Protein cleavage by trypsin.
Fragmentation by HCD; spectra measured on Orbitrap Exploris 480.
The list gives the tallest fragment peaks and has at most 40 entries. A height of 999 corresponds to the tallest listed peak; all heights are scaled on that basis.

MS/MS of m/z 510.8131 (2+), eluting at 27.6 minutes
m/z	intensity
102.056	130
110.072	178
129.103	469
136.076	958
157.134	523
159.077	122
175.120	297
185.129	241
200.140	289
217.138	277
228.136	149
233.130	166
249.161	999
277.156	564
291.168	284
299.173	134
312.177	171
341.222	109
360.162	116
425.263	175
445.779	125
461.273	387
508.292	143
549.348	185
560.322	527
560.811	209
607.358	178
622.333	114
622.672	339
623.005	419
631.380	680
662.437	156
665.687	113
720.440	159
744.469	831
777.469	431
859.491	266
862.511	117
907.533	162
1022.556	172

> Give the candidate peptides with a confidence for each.
LYIAVGISGK
Match probability: 99%
Next best: none in contention

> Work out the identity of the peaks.
y3 +SGK (291.168) | y7 (631.380) | y8 +I (744.469) | y9 +Y (907.533) | b2 +LY (277.156) | b4 +IA (461.273) | y1-H2O (129.103) | a2 (249.161) | int. IA-CO (157.134) | int. IA (185.129) | int. AVG (228.136) | int. IAVG (341.222) | imm(Y) (136.076)

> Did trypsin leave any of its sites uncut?
None were missed.

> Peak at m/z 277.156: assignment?
Assignment for m/z 277.156: b2, i.e. the first 2 residues (LY), charge 1+.

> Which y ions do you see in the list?
y3, y7, y8 and y9.

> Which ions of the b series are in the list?
b2 and b4.